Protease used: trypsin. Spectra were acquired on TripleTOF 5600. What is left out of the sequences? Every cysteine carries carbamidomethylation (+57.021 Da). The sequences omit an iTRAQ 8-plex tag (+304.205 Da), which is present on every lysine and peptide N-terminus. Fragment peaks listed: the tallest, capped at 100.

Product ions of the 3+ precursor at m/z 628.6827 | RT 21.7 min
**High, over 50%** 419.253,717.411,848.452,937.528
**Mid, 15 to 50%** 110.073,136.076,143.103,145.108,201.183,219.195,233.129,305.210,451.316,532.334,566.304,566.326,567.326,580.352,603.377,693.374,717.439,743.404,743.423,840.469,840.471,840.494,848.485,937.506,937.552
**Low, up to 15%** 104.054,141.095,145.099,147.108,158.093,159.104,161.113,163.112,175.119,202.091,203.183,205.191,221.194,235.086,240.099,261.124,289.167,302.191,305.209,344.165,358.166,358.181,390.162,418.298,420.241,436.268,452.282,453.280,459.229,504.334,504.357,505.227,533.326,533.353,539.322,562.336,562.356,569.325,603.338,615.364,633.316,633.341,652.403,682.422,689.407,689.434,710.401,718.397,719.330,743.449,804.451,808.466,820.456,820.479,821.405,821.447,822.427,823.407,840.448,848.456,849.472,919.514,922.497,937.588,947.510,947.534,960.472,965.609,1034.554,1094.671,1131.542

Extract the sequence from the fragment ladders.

Precursor m/z 628.6827 at 3+ works out to 1883.026 Da neutral mass.

y series, reading in from the C-terminus, initial value water plus a proton (19.018):
y1 451.316: +432.298 = K(+304.21)
y2 580.352: +129.036 = E
y3 743.423: +163.071 = Y
y4 840.471: +97.048 = P
y5 937.528: +97.057 = P
Taking the last y ion from MH+ leaves 946.51 = a gap, left open

The b ions, taken from the N-terminus, build up from a proton (1.007):
b1 419.253: +418.246 = N with the terminal +304.21
b2 532.334: +113.081 = L/I
b3 603.377: +71.043 = A
b4 717.411: +114.034 = N
b5 848.456: +131.045 = M
b6 947.534: +99.078 = V

With a calculated mass of 1883.044 Da, NIANMVPPYEK is the matched peptide. Note that the steps do not separate L from I.

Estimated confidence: 99%
Peak assignments: {"717.411": "b4", "937.528": "y5", "419.253": "b1", "532.334": "b2", "603.377": "b3", "451.316": "y1", "580.352": "y2", "305.210": "intact tag", "136.076": "imm. Y", "743.423": "y3", "840.471": "y4", "947.534": "b6", "504.334": "a2", "848.456": "b5", "820.456": "a5", "104.054": "imm. M", "390.162": "PYE internal", "562.356": "y2-H2O", "919.514": "y5-H2O"}